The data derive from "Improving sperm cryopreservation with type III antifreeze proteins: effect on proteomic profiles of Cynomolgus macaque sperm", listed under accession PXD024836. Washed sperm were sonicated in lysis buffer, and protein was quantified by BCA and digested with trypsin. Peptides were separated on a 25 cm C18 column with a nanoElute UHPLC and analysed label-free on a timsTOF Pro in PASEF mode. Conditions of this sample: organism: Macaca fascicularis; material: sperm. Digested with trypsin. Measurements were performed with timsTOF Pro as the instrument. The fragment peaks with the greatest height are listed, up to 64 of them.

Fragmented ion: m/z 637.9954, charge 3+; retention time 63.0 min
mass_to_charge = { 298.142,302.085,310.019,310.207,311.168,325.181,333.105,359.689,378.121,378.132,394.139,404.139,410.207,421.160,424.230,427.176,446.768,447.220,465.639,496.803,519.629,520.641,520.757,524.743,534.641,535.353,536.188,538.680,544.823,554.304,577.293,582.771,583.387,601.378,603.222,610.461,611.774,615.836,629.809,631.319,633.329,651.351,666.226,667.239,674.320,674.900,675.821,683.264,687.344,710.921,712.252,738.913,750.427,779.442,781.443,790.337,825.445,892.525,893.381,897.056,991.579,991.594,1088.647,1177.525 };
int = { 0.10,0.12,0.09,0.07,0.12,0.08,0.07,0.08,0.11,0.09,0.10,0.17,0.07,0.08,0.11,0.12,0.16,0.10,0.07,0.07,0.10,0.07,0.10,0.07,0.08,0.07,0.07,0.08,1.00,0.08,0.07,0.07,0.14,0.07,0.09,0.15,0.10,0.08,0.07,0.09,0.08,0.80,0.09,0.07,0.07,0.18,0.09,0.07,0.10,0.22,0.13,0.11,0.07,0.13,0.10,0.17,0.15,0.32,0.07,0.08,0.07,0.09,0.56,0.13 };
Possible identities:
#1 N(+0.98)FDDAFLPVLKPHLER: good
Molecular formula: C89H134N22O25 | Calculated monoisotopic mass: 1910.9890 Da | Precursor error: -12.9 ppm | Explained intensity: 46% | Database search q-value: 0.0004 | Observed mass: 1910.964 Da | Residues the ladder does not order: N1-F2, D4-A5, F6-L7, H13-R16
Peak annotations:
- 310.207: int. LPV
- 378.121: b(3)
- 446.768: y(7)^2+
- 447.220: int. DAFL
- 535.353: int. PVLKP
- 544.823: y(9)^2+
- 554.304: y(4)
- 631.319: b(11)^2+
- 651.351: y(5)
- 674.900: y(11)^2+
- 779.442: y(6)
- 825.445: y(14)^2+
- 892.525: y(7)
- 991.594: y(8)
- 1088.647: y(9)